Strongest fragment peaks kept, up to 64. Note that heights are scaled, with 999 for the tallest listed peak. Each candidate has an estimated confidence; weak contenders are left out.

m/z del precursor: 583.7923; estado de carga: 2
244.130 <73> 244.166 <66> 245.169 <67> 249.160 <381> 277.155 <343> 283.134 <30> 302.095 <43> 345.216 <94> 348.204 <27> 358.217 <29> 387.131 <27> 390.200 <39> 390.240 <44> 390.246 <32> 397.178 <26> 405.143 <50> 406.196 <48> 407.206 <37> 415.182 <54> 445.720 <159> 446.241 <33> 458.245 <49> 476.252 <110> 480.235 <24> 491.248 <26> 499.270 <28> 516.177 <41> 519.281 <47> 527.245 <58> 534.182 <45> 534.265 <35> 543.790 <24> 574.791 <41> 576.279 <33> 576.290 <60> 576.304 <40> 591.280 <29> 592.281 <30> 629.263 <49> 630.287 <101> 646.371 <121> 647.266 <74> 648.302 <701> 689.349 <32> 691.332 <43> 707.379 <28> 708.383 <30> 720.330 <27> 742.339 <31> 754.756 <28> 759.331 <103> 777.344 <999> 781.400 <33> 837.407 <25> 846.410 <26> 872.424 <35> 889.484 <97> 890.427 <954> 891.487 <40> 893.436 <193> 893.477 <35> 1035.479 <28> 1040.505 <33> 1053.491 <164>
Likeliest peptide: LYIEGDMTPK [0.99]
Theoretical neutral mass: 1165.5689 Da | Precursor error: +1.0 ppm | Share of listed intensity explained: 74% | Observed mass: 1165.570 Da
Peak labels: 244.166: y2, 249.160: a2, 277.155: b2, 302.095: int. EGD, 345.216: y3, 390.240: b3, 405.143: int. GDMT, 406.196: int. YIE, 415.182: int. IEGD, 445.720: y8++, 458.245: y4-H2O, 476.252: y4, 519.281: b4, 527.245: y9++, 574.791: parent-H2O++, 576.304: b5, 591.280: y5, 630.287: y6-H2O, 648.302: y6, 691.332: b6, 759.331: y7-H2O, 777.344: y7, 872.424: y8-H2O, 890.427: y8, 1035.479: y9-H2O, 1053.491: y9

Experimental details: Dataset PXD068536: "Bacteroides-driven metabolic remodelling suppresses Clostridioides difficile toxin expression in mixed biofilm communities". The sample was sourced from Phocaeicola dorei CL02T00C15. The study asks how Bacteroides species change Clostridioides difficile toxin expression in mixed biofilms. Proteomics compares Phocaeicola (Bacteroides) dorei biofilms grown alone with biofilms co-cultured with C. difficile, three biological replicates each. Experimental condition: strain: CL02T00C15; medium: SAB+ broth. The proteins had been digested by trypsin. The instrument in this experiment was timsTOF Pro.